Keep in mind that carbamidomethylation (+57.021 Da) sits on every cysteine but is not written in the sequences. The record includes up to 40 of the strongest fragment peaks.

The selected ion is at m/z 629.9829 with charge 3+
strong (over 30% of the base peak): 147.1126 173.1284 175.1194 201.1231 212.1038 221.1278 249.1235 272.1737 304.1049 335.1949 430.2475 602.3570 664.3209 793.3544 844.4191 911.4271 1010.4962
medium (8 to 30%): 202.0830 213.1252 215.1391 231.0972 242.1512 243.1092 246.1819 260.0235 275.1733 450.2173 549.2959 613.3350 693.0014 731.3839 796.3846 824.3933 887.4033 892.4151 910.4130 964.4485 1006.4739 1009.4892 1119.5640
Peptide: ISPNDNKLNVEDVDSTK, 99%
Chemical formula: C78H130N22O32; Calculated mass: 1886.9222 Da; Matched intensity: 36%; Backbone bonds with an ion: 10 of 16; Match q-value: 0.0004; Source protein: Secretogranin-3 (SCG3, A6QLI2); Position in protein: 99-115; Observed mass: 1886.927 Da; Stretches of unproven order: I1-S2, P3-K7, S15-T16
Peak assignments:
y1	147.11
a2	173.13
b2	201.12
y3	335.19
y4	450.22
y5	549.30
y6	664.32
y7	793.35
y15++	844.42
y8	892.42
y9	1006.47
y10	1119.56

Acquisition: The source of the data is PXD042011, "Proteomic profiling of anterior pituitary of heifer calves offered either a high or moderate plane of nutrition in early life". Species sampled: Bos taurus. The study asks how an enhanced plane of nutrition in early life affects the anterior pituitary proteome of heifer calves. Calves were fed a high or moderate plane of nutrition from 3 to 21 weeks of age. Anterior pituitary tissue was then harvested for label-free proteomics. Sample conditions: material: anterior pituitary; time: 21 weeks of age. Proteolysis was carried out with trypsin. Measured on Q Exactive HF (HCD).